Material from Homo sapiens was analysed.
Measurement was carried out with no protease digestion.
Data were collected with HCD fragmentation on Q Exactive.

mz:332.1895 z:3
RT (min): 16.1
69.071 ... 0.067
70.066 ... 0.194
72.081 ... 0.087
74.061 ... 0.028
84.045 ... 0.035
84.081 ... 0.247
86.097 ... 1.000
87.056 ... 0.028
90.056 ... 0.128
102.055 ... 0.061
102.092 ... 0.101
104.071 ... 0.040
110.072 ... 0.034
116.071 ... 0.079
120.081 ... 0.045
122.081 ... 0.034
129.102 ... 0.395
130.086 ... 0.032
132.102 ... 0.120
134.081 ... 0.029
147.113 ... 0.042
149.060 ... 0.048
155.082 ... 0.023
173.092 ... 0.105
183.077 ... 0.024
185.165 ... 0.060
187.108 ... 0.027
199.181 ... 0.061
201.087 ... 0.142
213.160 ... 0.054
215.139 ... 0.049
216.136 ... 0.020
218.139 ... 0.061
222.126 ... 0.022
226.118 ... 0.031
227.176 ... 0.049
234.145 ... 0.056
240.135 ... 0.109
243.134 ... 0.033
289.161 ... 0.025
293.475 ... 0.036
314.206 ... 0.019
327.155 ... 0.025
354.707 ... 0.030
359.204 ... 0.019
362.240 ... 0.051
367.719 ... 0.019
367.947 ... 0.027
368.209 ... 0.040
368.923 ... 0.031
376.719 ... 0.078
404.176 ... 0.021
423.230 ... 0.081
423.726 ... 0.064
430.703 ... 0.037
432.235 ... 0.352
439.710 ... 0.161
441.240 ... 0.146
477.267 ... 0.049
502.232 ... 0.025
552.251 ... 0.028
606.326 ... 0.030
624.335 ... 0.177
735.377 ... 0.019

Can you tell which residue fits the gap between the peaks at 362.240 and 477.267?
A gap of 115.027 fits aspartate (D), residue mass 115.027.

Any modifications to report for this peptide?
Modifications to report: none.

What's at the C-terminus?
K, lysine.

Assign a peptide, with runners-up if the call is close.
IEKFDKSK
Estimated confidence: confident, 99%

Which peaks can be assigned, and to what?
74.061: y1^2+, 84.045: immonium E-H2O, 84.081: immonium K-NH3, 86.097: immonium L/I, 102.055: immonium E, 120.081: immonium F, 129.102: y1-H2O, 130.086: y1-NH3, 147.113: y1, 215.139: a2, 216.136: y2-H2O, 234.145: y2, 243.134: b2, 362.240: y3, 368.209: y6-NH3^2+, 376.719: y6^2+, 432.235: y7-H2O^2+, 441.240: y7^2+, 477.267: y4, 606.326: y5-H2O, 624.335: y5

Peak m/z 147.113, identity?
The identity of the m/z 147.113 peak is y1: the last residue (K), charge 1+.

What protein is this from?
Thymosin beta-4, Y-chromosomal (TMSB4Y, O14604), residues 10 to 17; it is shared, with other genes numbering 1.

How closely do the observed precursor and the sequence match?
The error is -2.8 ppm, given a calculated m/z of 332.1904.

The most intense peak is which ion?
m/z 86.097, ion immonium L/I, the immonium ion of leucine or isoleucine.